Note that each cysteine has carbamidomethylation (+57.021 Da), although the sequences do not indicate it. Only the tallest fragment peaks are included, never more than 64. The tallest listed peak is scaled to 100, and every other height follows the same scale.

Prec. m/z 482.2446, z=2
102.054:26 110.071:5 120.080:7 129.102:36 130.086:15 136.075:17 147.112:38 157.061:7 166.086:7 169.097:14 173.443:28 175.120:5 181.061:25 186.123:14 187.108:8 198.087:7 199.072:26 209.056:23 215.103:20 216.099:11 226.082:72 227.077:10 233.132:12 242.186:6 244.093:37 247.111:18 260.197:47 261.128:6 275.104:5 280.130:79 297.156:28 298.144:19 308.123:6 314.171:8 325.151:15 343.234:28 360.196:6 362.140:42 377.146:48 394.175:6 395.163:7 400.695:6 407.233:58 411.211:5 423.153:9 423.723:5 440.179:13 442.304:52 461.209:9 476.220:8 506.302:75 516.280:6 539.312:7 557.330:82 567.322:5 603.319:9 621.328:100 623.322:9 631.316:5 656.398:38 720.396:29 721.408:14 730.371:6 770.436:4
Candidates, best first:
1) ENVDVM[+15.9949]LK	confident, 99%
PTMs: oxidation on M6 | Elemental formula: C40H70N10O15S | Precursor error: +0.4 ppm | Source protein: Serine/threonine protein kinase (HMPREF0397_2114, D5RFX9) | Taxon: Fusobacterium nucleatum | Precursor neutral mass: 962.475 Da | Residues whose order the peaks leave open: E1-N2
Ion assignments: 102.054 (a1); 129.102 (y1-H2O); 130.086 (y1-NH3); 147.112 (y1); 216.099 (a2); 226.082 (b2-H2O); 242.186 (y2-H2O); 244.093 (b2); 260.197 (y2); 314.171 (internal VDV); 325.151 (b3-H2O); 343.234 (y3-CH4SO); 360.196 (internal VM[+15.9949]L); 362.140 (internal DVM[+15.9949]); 407.233 (y3); 440.179 (b4-H2O); 442.304 (y4-CH4SO); 461.209 (internal VDVM[+15.9949]); 506.302 (y4); 557.330 (y5-CH4SO); 603.319 (y5-H2O); 621.328 (y5); 656.398 (y6-CH4SO); 720.396 (y6)

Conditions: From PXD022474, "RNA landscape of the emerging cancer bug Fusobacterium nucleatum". The sample is from Fusobacterium nucleatum subsp. nucleatum ATCC 23726. Proteins alkylated, acetone precipitated and trypsin digested; peptides desalted and analysed by nano LC-MS/MS on an Orbitrap Fusion with PicoView ion source. Sample details: strain: ATCC 23726. Peptides were produced with trypsin as the protease. Instrument = Orbitrap Fusion; fragmentation = HCD.